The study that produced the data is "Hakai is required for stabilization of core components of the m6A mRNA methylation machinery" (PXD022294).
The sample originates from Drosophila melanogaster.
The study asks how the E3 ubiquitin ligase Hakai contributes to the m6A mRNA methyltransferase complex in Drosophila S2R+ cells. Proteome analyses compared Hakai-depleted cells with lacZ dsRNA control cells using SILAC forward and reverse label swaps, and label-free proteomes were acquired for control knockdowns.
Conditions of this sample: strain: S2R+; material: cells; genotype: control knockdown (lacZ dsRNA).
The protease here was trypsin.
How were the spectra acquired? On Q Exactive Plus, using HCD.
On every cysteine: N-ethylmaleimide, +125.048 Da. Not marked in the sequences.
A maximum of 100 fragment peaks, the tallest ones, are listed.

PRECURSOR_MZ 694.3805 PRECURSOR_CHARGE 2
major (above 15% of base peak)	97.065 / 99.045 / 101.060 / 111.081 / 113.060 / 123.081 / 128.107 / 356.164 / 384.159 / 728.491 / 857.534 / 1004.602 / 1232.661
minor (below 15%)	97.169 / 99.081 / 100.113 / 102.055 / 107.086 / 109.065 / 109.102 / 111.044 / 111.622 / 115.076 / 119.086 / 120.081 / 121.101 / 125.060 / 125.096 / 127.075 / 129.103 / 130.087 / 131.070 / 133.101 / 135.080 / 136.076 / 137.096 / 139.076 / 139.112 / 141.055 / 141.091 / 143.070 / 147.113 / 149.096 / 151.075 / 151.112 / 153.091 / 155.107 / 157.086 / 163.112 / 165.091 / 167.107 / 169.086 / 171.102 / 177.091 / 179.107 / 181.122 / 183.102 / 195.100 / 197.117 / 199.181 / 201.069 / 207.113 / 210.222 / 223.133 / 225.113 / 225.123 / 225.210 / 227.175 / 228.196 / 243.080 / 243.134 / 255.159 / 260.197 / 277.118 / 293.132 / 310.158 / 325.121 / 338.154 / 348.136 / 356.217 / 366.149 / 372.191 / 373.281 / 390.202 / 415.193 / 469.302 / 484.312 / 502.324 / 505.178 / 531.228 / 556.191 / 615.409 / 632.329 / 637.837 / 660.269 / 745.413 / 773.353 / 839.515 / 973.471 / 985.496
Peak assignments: y1 +K at 147.11 | y2 +L at 260.20 | y3 +L at 373.28 | y4 +E at 502.32 | y5 +L at 615.41 | y6 +L at 728.49 | y7 +E at 857.53 | y8 +F at 1004.60 | y9 +C at 1232.66 | b2 +[Acetyl]-IC at 384.16 | b3 +F at 531.23 | b4 +E at 660.27 | b5 +L at 773.35 | y1-H2O at 129.10 | y1-NH3 at 130.09 | y4-H2O at 484.31 | y7-H2O at 839.52 | b2-H2O at 366.15 | a1 at 128.11 | a2 at 356.16 | internal ELL at 356.22 | internal FEL-H2O at 372.19 | internal FEL at 390.20 | internal LLEL at 469.30 | internal CFE at 505.18 | imm E at 102.06 | imm F at 120.08
Proposed peptide: [Acetyl]-ICFELLELLK
P(correct): 0.85
Elemental formula: C66H106N12O18S
Calculated mass: 1386.7469 Da
Explained intensity: 42%
Bonds covered: 9 of 9
Neutral mass: 1386.746 Da
Order not fixed by the main ion series: none